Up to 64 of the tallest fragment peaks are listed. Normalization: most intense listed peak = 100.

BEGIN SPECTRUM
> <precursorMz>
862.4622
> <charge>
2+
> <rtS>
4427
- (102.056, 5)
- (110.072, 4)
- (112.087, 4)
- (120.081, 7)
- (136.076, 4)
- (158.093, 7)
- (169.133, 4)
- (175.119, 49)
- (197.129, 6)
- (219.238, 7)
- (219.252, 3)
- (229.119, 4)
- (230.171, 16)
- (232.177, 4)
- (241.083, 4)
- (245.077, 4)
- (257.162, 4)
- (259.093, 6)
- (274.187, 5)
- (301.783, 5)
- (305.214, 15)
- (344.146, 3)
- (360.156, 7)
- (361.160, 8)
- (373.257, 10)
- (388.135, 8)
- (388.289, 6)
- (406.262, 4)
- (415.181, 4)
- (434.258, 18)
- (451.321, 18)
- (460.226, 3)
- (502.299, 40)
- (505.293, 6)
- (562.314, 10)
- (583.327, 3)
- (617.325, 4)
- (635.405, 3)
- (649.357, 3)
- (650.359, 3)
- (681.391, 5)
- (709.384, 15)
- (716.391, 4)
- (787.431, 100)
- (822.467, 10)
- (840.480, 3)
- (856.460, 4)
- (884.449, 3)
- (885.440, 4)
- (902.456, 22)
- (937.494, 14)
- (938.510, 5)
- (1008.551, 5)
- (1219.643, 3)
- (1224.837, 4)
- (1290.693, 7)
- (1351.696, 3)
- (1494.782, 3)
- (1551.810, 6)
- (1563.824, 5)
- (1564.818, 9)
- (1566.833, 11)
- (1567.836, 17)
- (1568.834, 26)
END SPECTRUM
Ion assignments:
- 787.43: y7
- 175.12: y1
- 502.30: y4
- 902.46: y8
- 434.26: b1
- 709.38: b4
- 305.21: tag ion
- 937.49: b6
- 373.26: y3
- 822.47: b5
- 562.31: b3
- 158.09: y1-NH3
- 120.08: immonium F
- 505.29: b2
- 274.19: y2
- 102.06: immonium E
- 681.39: a4
- 885.44: y8-NH3
- 257.16: y2-NH3
- 245.08: internal DE
- 406.26: a1
- 112.09: immonium R-NH3
- 229.12: internal LN[Deamidated]
- 415.18: internal AVDE
- 716.39: y6
- 617.33: y5
- 344.15: internal VDE
- 1219.64: y11
- 884.45: y8-H2O
Peptide: [TMTpro]-EAGFLN[Deamidated]AVDEVVR
Posterior probability: 0.99
Other candidates: none close
Precursor error: -0.8 ppm
Matched intensity: 62%
Observed mass: 1722.910 Da

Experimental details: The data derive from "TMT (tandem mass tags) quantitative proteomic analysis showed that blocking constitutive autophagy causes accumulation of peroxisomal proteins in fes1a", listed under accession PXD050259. The sample originates from Arabidopsis thaliana. Sample details: material: seedlings; medium: MS solid medium. Enzymatic digestion was performed using trypsin. Instrument and fragmentation method: Q Exactive HF, HCD.